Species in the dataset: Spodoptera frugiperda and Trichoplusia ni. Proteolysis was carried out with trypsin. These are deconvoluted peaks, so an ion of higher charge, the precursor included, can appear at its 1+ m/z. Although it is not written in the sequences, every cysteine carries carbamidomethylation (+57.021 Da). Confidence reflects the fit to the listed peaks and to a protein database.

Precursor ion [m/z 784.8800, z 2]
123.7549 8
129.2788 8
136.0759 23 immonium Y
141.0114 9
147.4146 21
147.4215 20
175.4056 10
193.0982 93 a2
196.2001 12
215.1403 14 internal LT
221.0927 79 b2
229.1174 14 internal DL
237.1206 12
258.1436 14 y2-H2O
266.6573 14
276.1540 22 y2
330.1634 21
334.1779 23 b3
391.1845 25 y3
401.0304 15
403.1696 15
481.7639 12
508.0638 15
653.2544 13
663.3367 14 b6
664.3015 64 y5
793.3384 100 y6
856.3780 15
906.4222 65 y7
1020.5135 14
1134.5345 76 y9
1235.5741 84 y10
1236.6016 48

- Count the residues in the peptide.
  13 residues.

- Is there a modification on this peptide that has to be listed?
  Modifications to report: none.

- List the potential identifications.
  GYLTDLIECLDEK
Posterior probability: 99%